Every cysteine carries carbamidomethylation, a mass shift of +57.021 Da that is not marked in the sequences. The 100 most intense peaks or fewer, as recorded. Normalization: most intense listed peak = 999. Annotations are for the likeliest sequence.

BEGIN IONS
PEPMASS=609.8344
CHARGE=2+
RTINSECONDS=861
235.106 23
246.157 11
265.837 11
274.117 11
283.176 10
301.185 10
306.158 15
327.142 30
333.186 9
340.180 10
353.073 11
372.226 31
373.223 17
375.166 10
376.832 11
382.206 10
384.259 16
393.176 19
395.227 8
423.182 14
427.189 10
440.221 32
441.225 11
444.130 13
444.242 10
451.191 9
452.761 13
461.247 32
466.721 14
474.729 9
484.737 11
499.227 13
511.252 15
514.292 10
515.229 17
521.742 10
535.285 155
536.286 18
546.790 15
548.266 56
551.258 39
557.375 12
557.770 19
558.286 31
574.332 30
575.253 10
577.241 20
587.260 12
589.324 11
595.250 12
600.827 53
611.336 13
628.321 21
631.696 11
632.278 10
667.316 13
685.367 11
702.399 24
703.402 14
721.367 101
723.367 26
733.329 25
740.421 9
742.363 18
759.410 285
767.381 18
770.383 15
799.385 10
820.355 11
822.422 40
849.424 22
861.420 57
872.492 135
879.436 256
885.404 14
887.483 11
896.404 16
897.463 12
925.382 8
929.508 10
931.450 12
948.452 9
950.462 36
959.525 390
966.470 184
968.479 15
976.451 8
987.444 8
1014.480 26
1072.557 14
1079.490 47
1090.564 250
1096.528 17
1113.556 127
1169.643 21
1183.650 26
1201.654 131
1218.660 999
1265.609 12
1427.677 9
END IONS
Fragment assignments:
- 246.16: y2
- 333.19: y3
- 461.25: y4
- 574.33: y5
- 702.40: y6
- 759.41: y7
- 872.49: y8
- 959.53: y9
- 1090.56: y10
- 685.37: y6-NH3
- 1072.56: y10-H2O
- 628.32: b6-NH3
- 740.42: b7-H2O
- 600.83: prec-H2O^2
- 1218.66: prec
- 703.40: y6 iso1
Top candidate: KMSLGQLQSAR - very strong
PTMs: none | Calculated mass: 1217.6550 Da | Precursor mass error: -0.7 ppm | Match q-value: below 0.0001 | Residues whose order the peaks leave open: A10-R11

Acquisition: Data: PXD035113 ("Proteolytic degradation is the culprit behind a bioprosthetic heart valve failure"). The sample was prepared from Homo sapiens. The protease here was trypsin. Spectra from maXis.